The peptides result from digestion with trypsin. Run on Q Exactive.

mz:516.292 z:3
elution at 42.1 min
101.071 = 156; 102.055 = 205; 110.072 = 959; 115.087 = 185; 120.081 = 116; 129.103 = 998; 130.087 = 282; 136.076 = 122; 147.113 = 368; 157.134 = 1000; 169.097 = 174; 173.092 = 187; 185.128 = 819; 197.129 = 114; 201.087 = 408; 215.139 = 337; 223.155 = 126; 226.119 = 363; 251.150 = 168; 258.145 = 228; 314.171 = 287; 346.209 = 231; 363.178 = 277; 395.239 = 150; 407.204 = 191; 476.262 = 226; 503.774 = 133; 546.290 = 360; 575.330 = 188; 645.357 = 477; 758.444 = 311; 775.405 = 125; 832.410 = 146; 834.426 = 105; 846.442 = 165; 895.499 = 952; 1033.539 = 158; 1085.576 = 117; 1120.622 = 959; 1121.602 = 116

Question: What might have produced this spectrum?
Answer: LAEIPQHLVAEAQK, secure

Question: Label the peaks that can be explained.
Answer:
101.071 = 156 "Imm-Q"; 102.055 = 205 "Imm-E"; 110.072 = 959 "Imm-H"; 115.087 = 185 "unknown"; 120.081 = 116 "unknown"; 129.103 = 998 "y1-H2O"; 130.087 = 282 "y1-NH3"; 136.076 = 122 "unknown"; 147.113 = 368 "y1"; 157.134 = 1000 "a2"; 169.097 = 174 "unknown"; 173.092 = 187 "int. AE-CO"; 185.128 = 819 "b2"; 197.129 = 114 "unknown"; 201.087 = 408 "int. AE"; 215.139 = 337 "unknown"; 223.155 = 126 "int. HL-CO"; 226.119 = 363 "int. PQ"; 251.150 = 168 "int. HL"; 258.145 = 228 "y2-NH3"; 314.171 = 287 "b3"; 346.209 = 231 "y3"; 363.178 = 277 "int. PQH"; 395.239 = 150 "unknown"; 407.204 = 191 "unknown"; 476.262 = 226 "int. IPQH"; 503.774 = 133 "y9-NH3++"; 546.290 = 360 "y5"; 575.330 = 188 "int. PQHLV"; 645.357 = 477 "y6"; 758.444 = 311 "y7"; 775.405 = 125 "unknown"; 832.410 = 146 "unknown"; 834.426 = 105 "unknown"; 846.442 = 165 "unknown"; 895.499 = 952 "y8"; 1033.539 = 158 "unknown"; 1085.576 = 117 "unknown"; 1120.622 = 959 "unknown"; 1121.602 = 116 "unknown"